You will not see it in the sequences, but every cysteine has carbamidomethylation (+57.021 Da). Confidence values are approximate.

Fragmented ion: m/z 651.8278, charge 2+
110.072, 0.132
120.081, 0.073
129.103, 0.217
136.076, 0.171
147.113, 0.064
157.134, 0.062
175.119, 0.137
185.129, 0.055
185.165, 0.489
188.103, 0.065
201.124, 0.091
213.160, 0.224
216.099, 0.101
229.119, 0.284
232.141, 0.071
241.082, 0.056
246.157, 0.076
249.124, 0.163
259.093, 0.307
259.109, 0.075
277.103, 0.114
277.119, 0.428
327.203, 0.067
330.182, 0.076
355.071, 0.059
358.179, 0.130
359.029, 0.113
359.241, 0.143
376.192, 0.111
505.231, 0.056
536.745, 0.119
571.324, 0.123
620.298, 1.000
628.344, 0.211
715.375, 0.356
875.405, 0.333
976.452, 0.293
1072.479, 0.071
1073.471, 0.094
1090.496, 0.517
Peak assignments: y1 175.119, y2 246.157, y3 359.241, y5 571.324, y6 628.344, y7 715.375, y8 875.405, y9 976.452, y10 1090.496, b2 213.160, b3 327.203, y10-H2O 1072.479, y10-NH3 1073.471, y10-H2O²⁺ 536.745, a2 185.165, IA-CO internal 157.134, IA internal 185.129, NT-CO internal 188.103, DI-CO internal 201.124, NT internal 216.099, DI internal 229.119
Putative peptide: IVNTCSGPDIAR
Match confidence: firm
Modified residues: only the fixed ones | Formula: C53H91N17O19S | Mass error: +1.0 ppm | Organism: Homo sapiens | Precursor neutral mass: 1301.641 Da | Order not fixed by the main ion series: I1-V2, P8-D9

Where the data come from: Organism(s): Homo sapiens. Conditions of this sample: material: bladder tissue; method: LC-MS/MS, Q Exactive HF. Fragmentation | HCD.